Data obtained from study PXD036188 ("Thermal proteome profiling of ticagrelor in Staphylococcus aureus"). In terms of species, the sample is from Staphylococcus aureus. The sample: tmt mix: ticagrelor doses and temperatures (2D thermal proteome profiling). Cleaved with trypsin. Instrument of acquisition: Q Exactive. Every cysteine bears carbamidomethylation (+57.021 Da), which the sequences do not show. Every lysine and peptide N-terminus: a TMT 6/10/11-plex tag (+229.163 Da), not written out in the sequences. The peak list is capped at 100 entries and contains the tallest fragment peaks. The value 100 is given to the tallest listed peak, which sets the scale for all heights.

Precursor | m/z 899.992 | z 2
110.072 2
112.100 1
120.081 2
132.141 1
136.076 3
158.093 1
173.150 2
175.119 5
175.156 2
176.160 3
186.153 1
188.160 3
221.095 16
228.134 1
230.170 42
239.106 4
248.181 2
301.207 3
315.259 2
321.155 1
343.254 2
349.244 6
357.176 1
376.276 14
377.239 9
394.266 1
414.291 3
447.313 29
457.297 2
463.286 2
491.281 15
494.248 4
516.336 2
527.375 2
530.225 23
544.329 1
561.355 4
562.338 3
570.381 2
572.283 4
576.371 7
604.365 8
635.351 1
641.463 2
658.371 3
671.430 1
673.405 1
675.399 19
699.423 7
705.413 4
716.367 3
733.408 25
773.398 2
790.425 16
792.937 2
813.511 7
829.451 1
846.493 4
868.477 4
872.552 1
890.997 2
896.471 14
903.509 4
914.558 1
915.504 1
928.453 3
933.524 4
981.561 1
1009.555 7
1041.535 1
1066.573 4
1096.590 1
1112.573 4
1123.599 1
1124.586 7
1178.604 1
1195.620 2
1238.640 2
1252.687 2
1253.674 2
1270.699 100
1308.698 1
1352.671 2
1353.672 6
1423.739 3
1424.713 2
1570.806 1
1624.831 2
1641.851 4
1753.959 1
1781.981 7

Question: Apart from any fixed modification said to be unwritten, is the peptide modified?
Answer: The answer is yes: deamidation on N7.

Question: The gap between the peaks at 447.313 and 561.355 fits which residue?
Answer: The separation is 114.042, consistent with asparagine (N) at residue mass 114.043.

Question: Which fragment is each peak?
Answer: [(120.081, "immonium F"), (136.076, "immonium Y"), (230.170, "intact tag"), (349.244, "a1"), (357.176, "int. NLE"), (376.276, "y1"), (377.239, "b1"), (447.313, "y2"), (463.286, "a2"), (491.281, "b2"), (544.329, "y3-NH3"), (561.355, "y3"), (576.371, "a3"), (604.365, "b3"), (658.371, "y4-NH3"), (675.399, "y4"), (705.413, "a4"), (733.408, "b4"), (773.398, "y5-NH3"), (790.425, "y5"), (868.477, "a5"), (896.471, "b5"), (903.509, "y6"), (981.561, "a6"), (1009.555, "b6"), (1066.573, "y7"), (1096.590, "a7"), (1124.586, "b7"), (1195.620, "y8"), (1308.698, "y9"), (1352.671, "b9")]

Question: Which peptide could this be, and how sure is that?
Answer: FNLEYIN[+0.9840]NNAK (0.99)

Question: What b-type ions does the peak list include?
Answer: b1, b2, b3, b4, b5, b6, b7 and b9.